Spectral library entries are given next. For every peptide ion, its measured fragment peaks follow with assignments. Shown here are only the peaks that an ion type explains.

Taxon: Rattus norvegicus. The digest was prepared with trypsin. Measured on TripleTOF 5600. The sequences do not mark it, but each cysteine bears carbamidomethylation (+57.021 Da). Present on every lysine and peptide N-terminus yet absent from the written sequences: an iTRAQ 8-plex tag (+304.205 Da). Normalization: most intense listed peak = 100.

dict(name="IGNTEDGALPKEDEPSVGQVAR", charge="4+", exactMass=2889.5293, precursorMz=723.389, mzs=[102.05, 345.22, 390.30, 418.29, 475.31, 530.31, 561.36, 589.35, 629.37, 672.39, 690.40, 716.41, 795.45, 801.44, 813.46, 819.45, 858.46, 903.46, 924.48, 942.49, 991.48, 1036.57, 1044.52, 1057.51, 1062.53, 1186.54], intensities=[11, 10, 17, 100, 30, 36, 16, 45, 20, 14, 17, 24, 16, 9, 68, 14, 39, 23, 13, 22, 17, 11, 14, 13, 27, 13], annotation=["immonium E", "y3", "a1", "b1", "b2", "y5", "a3", "b3", "y6", "b4-H2O", "b4", "y7", "y8-H2O", "b5-H2O", "y8", "b5", "y13++", "int. PKEDE", "y9-H2O", "y9", "b7", "y17++", "b8-H2O", "y10", "b8", "y11"])
Reliability: very high

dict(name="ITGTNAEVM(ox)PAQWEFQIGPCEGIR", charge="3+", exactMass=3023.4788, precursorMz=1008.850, mzs=[175.12, 297.16, 316.13, 345.22, 390.30, 418.30, 501.34, 659.41, 677.41, 714.33, 731.35, 788.37, 791.47, 901.46, 991.55, 1011.49, 1029.53, 1090.60, 1176.57, 1237.65, 1305.63, 1491.71], intensities=[55, 68, 32, 23, 37, 100, 27, 23, 18, 19, 36, 91, 32, 54, 45, 53, 29, 50, 27, 36, 27, 24], annotation=["y1", "int. PAQ", "int. M(ox)PA", "y3", "a1", "b1", "b2-H2O", "b4-H2O", "b4", "y6-NH3", "y6", "y7", "b5", "y8", "b7", "y9-H2O", "y9", "b8", "y10", "b9", "y11", "y12"])
Reliability: very high